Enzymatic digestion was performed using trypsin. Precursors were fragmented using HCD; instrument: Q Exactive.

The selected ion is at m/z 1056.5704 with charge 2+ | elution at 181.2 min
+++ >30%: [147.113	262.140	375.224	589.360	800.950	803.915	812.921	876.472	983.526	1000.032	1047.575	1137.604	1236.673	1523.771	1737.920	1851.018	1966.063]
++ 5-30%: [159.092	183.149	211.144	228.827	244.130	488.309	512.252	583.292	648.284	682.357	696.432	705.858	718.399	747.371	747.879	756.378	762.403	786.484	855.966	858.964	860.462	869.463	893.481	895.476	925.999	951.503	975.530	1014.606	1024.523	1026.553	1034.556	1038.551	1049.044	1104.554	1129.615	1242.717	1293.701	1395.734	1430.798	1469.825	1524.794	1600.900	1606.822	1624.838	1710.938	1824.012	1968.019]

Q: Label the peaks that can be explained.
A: {"y1": 147.113, "Imm-W": 159.092, "a2": 183.149, "b2": 211.144, "y2-18": 244.130, "y2": 262.140, "y3": 375.224, "y4": 488.309, "b4": 512.252, "b5": 583.292, "y5": 589.360, "b6": 682.357, "y6": 718.399, "b14^2": 762.403, "y15^2": 800.950, "b15-18^2": 803.915, "b15^2": 812.921, "b16-18^2": 860.462, "b16^2": 869.463, "y8": 876.472, "b8": 895.476, "b17^2": 925.999, "y17^2": 951.503, "y9": 975.530, "b18^2": 983.526, "y18^2": 1000.032, "parent-18^2": 1047.575, "b10": 1137.604, "b11": 1236.673, "b12": 1293.701, "y13": 1430.798, "b14": 1523.771, "y15": 1600.900, "b15-18": 1606.822, "b15": 1624.838, "b16": 1737.920, "b17": 1851.018}

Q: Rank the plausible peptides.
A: LPWDAVGRLEVGTETIIDK
Conf.: 0.99
Next best: -

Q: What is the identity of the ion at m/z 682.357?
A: The signal at m/z 682.357 corresponds to b6, namely the first 6 residues (LPWDAV), charge 1+.